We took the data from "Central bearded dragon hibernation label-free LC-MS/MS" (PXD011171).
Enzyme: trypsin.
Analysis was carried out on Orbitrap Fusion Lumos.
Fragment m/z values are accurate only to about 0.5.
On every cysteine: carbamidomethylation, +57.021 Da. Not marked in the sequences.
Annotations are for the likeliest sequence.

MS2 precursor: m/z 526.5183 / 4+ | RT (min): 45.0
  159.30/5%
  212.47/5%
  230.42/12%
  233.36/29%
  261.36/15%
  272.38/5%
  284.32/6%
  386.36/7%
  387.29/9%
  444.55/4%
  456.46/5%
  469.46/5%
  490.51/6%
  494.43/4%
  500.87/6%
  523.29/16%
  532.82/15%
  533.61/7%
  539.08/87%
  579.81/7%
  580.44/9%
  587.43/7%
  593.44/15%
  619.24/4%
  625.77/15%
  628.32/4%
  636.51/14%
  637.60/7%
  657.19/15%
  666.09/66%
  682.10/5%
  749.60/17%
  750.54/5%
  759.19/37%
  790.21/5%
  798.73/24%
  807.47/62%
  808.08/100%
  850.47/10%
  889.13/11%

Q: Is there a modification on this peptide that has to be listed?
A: No modification to report.

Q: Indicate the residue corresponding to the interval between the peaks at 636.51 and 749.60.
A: Gap 113.09: leucine or isoleucine (L/I), residue mass 113.08.

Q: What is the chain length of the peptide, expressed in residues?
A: Its length is 18 residues.

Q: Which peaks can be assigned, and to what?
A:
* 272.38 = y2 +PR
* 386.36 = y3 +N
* 523.29 = y4 +H
* 636.51 = y5 +L
* 749.60 = y6 +L
* 494.43 = y8²⁺ +HT
* 579.81 = y10²⁺ +GN
* 666.09 = y12²⁺ +GD
* 759.19 = y13²⁺ +W
* 807.47 = y14²⁺ +P
* 539.08 = y14³⁺
* 889.13 = y15²⁺ +Y
* 593.44 = y15³⁺
* 625.77 = y16³⁺ +P
* 230.42 = b2 +TK
* 490.51 = b4 +PY
* 587.43 = b5 +P
* 657.19 = y12-H2O²⁺
* 798.73 = y14-H2O²⁺
* 387.29 = b6²⁺ or y10³⁺
* 850.47 = y7 or b15-H2O²⁺
* 159.30 = imm. W
* 750.54 = y6+i

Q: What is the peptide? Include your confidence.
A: TKPYPWGDGNHTLLHNPR, confident, 99%

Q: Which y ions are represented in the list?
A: y2, y3, y4, y5, y6, y8, y10, y12, y13, y14, y15 and y16.

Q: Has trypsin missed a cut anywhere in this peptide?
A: Count: 0.